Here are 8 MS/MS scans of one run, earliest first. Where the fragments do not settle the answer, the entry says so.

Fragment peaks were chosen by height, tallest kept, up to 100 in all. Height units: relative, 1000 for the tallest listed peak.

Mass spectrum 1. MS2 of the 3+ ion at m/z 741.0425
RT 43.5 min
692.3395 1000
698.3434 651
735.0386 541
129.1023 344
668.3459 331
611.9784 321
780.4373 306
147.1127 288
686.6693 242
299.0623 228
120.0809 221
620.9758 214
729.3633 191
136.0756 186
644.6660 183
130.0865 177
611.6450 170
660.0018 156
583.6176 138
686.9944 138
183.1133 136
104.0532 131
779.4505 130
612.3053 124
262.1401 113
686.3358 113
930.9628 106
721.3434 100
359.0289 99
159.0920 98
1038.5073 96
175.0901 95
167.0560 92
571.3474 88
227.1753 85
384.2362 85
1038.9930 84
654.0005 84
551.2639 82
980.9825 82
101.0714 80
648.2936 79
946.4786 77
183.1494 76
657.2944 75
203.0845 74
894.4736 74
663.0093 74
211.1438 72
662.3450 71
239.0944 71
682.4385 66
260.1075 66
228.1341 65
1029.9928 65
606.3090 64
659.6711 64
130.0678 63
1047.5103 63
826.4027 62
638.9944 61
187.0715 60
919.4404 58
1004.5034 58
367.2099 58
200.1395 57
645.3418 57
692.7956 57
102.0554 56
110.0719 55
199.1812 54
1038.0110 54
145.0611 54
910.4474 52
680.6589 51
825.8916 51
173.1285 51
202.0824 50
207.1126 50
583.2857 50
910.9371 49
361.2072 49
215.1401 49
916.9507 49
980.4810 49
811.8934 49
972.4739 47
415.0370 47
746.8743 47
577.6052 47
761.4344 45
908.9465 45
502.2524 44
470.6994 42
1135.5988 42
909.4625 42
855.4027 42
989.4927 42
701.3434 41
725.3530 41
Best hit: unidentified

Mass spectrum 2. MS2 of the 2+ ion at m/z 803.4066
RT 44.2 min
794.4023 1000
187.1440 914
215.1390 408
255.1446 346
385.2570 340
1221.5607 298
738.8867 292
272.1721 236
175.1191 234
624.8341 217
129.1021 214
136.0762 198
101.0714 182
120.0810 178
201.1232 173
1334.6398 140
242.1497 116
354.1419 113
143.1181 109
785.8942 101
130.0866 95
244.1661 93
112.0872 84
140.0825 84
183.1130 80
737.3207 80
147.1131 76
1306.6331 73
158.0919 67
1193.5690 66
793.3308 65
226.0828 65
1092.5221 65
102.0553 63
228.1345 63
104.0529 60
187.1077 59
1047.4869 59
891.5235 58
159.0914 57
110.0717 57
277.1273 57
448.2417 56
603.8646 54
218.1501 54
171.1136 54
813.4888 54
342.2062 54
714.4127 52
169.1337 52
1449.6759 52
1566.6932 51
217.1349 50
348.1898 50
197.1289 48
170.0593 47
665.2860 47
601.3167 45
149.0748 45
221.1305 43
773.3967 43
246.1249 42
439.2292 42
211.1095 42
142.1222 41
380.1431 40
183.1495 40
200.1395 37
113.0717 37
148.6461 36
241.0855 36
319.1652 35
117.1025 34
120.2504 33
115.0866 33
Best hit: EVENAVEVISEIPR plus a sodium ion in place of a proton (+21.982 Da), site not determined
ID confidence: 0.90
Alternative assignments: none in contention
Assigned peaks: imm. E 102.0553, imm. R-NH3 112.0872, y(1)-NH3 158.0919, y(1) 175.1191, y(2)-NH3 255.1446, y(2) 272.1721, b(3) 380.1431, y(3) 385.2570, y(6) 714.4127, b(7) 793.3308, parent-H2O 2+ 794.4023, y(7) 813.4888, b(10) 1092.5221, a(11) 1193.5690, b(11) 1221.5607, b(12) 1334.6398

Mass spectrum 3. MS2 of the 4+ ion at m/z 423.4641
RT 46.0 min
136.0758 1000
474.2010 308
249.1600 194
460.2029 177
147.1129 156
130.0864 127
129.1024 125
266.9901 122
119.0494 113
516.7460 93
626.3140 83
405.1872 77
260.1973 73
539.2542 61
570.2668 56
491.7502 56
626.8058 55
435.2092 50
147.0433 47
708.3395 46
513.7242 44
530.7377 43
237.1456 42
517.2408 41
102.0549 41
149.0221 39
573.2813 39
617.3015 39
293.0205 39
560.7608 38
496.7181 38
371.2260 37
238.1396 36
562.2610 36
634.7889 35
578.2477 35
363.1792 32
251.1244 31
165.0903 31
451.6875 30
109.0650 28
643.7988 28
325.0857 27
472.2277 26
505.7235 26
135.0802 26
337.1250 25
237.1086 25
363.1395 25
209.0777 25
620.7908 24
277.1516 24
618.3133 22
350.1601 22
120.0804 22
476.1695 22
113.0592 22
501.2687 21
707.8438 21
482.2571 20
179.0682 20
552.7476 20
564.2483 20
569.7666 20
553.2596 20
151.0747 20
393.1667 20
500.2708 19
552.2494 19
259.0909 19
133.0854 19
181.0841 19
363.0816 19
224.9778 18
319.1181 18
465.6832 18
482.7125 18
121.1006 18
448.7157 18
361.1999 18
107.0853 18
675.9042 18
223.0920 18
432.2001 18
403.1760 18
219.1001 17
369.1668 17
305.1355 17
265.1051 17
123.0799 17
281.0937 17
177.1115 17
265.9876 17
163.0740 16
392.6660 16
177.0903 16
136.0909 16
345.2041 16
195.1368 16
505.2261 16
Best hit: YLYLQNNLIEEIK plus a calcium ion in place of two protons (+37.947 Da), site not determined
ID confidence: 0.90
Alternative assignments: none in contention
Assigned peaks: imm. E 102.0549, y(1)-H2O 129.1024, y(1)-NH3 130.0864, imm. Y 136.0758, y(1) 147.1129, a(2) 249.1600, y(2) 260.1973, b(2) 277.1516, y(3)-H2O 371.2260, y(7) 2+ 448.7157, y(9)-H2O 2+ 560.7608, y(9) 2+ 569.7666, y(10)-H2O 2+ 617.3015, y(10) 2+ 626.3140, y(11) 2+ 707.8438

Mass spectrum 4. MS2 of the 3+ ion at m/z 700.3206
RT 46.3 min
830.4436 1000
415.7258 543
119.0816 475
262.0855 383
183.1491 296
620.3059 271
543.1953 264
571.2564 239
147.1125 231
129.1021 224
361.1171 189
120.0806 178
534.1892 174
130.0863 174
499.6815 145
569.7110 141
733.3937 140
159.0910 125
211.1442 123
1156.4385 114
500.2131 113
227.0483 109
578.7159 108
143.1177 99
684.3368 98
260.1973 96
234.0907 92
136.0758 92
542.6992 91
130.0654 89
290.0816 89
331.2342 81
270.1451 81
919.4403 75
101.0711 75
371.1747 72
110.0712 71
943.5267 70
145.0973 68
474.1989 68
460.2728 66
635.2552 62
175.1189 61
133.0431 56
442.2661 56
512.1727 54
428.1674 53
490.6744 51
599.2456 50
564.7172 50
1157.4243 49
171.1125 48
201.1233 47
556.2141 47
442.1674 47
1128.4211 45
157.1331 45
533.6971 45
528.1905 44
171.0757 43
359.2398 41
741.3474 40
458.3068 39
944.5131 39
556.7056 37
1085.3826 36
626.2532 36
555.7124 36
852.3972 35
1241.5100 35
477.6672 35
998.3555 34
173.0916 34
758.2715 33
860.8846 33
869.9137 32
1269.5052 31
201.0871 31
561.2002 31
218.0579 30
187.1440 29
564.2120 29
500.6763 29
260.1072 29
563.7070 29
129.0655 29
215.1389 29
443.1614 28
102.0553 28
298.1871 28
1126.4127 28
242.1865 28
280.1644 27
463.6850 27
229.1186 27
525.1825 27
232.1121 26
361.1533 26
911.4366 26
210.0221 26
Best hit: TC[Carbamidomethyl]VEQGWDSALPIC[Carbamidomethyl]EALK, carrying a sodium ion in place of a proton (+21.982 Da) at an undetermined site
ID confidence: 0.90
Alternative assignments: none in contention
Assigned peaks: imm. Q 101.0711, imm. E 102.0553, y(1)-H2O 129.1021, y(1)-NH3 130.0863, imm. C(cam) 133.0431, y(1) 147.1125, imm. W 159.0910, a(2) 234.0907, y(2)-H2O 242.1865, y(2) 260.1973, b(2) 262.0855, y(3) 331.2342, internal C[Carbamidomethyl]EA 361.1171, b(3) 361.1533, internal PIC[Carbamidomethyl] 371.1747, y(7) 2+ 415.7258, y(4)-H2O 442.2661, y(4) 460.2728, internal IC[Carbamidomethyl]EA 474.1989, internal PIC[Carbamidomethyl]E 500.2131, b(4) 512.1727, internal PIC[Carbamidomethyl]EA 571.2564, y(5) 620.3059, internal PIC[Carbamidomethyl]EAL 684.3368, y(6) 733.3937, y(7) 830.4436, y(15) 2+ 869.9137, y(16) 2+ 919.4403, y(8) 943.5267, b(8) 998.3555, b(9) 1085.3826, b(10) 1156.4385, b(11) 1269.5052

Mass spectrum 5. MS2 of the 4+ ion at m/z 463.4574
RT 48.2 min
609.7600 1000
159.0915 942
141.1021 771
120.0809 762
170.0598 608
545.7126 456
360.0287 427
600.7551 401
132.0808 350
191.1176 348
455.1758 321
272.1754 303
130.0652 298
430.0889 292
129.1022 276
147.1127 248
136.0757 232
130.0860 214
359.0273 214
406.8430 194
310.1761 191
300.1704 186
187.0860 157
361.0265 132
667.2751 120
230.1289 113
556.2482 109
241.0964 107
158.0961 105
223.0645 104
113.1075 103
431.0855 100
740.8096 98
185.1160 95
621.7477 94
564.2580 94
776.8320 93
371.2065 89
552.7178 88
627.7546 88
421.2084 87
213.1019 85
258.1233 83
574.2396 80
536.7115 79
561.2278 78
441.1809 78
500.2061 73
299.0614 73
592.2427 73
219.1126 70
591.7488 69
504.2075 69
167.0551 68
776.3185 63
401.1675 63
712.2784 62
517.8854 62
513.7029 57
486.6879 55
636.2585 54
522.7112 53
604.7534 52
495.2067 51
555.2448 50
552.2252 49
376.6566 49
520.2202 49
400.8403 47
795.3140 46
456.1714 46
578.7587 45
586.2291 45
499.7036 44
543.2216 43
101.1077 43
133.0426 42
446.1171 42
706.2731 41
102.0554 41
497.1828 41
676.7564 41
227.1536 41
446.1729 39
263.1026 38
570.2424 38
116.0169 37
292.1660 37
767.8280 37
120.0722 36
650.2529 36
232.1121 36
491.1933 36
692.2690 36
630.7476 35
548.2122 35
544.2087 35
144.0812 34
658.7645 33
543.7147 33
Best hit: not identified

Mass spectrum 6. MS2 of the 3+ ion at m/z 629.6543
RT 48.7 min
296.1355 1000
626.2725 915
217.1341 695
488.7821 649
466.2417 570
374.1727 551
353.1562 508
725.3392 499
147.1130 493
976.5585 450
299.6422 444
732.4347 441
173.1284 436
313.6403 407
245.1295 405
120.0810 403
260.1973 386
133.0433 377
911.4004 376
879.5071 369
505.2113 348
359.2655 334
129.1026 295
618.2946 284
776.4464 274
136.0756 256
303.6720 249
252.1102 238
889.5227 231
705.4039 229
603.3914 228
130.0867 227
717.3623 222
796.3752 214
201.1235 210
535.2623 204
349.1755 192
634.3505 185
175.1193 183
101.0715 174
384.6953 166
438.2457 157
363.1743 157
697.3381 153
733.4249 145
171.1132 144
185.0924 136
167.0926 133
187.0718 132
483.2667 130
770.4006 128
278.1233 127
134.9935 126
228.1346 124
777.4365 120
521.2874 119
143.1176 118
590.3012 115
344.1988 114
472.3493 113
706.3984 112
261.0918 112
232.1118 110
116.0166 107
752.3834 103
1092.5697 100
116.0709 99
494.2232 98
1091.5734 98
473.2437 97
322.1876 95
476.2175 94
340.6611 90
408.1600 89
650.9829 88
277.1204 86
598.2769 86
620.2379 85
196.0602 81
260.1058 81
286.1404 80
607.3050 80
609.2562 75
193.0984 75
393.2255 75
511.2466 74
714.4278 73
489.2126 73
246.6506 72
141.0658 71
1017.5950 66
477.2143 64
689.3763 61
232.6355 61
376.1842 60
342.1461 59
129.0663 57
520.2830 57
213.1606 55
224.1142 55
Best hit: [Carbamidomethyl]-THGIC[Carbamidomethyl]VADPFEMIVLK
ID confidence: 0.40
Alternative assignments: TH[Carbamidomethyl]GIC[Carbamidomethyl]VADPFEMIVLK (confidence 0.35)
The fragments leave the site open.
Assigned peaks for the first candidate: imm. F 120.0810, y(1)-H2O 129.1026, y(1)-NH3 130.0867, imm. C(cam) 133.0433, internal GI-CO 143.1176, y(1) 147.1130, internal GI 171.1132, internal AD 187.0718, internal IV 213.1606, internal PF-CO 217.1341, internal C[Carbamidomethyl]V-CO 232.1118, internal PF 245.1295, internal C[Carbamidomethyl]V 260.1058, y(2) 260.1973, internal EM 261.0918, internal FE 277.1204, b(2)-H2O 278.1233, internal VAD 286.1404, b(2) 296.1355, b(5) 2+ 313.6403, internal MIV 344.1988, b(3) 353.1562, y(3) 359.2655, b(6) 2+ 363.1743, internal PFE 374.1727, internal FEM 408.1600, a(4) 438.2457, b(4) 466.2417, y(4) 472.3493, internal EMIV 473.2437, y(8) 2+ 488.7821, internal PFEM 505.2113, a(5) 598.2769, y(5) 603.3914, internal PFEMI 618.2946, b(5) 626.2725, y(6)-H2O 714.4278, internal PFEMIV 717.3623, b(6) 725.3392, y(6) 732.4347, b(7) 796.3752, y(7) 879.5071, b(8) 911.4004, y(8) 976.5585, y(9) 1091.5734, y(9) 13C 1092.5697

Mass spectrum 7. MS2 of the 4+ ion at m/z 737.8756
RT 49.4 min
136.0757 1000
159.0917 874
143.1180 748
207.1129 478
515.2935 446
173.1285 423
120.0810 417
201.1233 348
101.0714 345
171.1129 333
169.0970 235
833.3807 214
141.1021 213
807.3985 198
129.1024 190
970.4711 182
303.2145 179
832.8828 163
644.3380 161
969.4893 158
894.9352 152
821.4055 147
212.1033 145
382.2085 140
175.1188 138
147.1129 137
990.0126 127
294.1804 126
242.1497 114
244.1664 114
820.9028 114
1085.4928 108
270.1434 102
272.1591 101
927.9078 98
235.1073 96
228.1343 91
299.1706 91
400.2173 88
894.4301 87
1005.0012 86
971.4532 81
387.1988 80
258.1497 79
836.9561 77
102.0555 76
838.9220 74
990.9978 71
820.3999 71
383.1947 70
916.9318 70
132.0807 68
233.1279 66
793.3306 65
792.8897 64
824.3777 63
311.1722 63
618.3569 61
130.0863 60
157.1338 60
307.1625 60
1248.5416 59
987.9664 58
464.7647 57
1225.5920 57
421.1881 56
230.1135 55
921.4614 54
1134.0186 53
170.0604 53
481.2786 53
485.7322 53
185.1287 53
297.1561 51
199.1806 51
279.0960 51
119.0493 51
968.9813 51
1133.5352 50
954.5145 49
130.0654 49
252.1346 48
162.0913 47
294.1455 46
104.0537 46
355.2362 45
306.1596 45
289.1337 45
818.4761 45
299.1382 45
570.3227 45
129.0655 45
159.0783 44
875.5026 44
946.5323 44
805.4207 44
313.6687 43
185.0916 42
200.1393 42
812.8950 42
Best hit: unknown

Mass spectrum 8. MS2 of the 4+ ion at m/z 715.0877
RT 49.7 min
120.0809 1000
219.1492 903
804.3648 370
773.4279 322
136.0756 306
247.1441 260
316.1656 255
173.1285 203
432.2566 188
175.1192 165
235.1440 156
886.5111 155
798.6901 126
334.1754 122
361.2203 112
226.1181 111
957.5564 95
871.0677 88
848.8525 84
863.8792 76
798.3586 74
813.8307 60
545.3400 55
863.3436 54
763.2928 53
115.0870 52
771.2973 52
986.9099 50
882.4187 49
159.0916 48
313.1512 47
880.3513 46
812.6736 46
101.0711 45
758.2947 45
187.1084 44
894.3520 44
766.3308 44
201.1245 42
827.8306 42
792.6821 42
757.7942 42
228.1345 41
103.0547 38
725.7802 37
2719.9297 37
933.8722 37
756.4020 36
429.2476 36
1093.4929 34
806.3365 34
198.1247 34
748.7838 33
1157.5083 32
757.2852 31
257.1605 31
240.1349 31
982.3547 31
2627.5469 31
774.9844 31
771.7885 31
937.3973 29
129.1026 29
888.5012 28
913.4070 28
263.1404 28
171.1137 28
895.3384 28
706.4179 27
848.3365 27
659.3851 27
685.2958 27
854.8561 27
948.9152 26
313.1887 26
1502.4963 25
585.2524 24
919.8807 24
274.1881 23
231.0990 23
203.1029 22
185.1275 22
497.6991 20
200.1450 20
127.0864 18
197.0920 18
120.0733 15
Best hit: FVSIPQSWADSEQNC[Carbamidomethyl]LALGGNLASVR with a calcium ion in place of two protons (+37.947 Da) (unlocalised)
ID confidence: 0.90
Alternative assignments: none in contention
Assigned peaks: imm. Q 101.0711, imm. F 120.0809, imm. W 159.0916, internal LG 171.1137, internal SI-CO 173.1285, y(1) 175.1192, internal LA 185.1275, internal VS 187.1084, internal PQ-CO 198.1247, internal SI 201.1245, a(2) 219.1492, internal PQ 226.1181, internal NL 228.1345, b(2) 247.1441, y(2)-NH3 257.1605, y(2) 274.1881, internal PQS 313.1512, b(3)-H2O 316.1656, b(3) 334.1754, y(3) 361.2203, b(4)-H2O 429.2476, y(4) 432.2566, y(5) 545.3400, y(6) 659.3851, internal PQSWAD 685.2958, y(8)-NH3 756.4020, y(8) 773.4279, y(9) 886.5111, y(10) 957.5564, y(20) 2+ 1093.4929, y(21) 2+ 1157.5083

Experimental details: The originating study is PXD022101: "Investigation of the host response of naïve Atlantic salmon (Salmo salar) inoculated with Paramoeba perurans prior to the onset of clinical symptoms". The sample is from Salmo salar. The sample: material: blood serum. The enzyme used for digestion was trypsin. The spectra come from Q Exactive, and fragmentation was by HCD.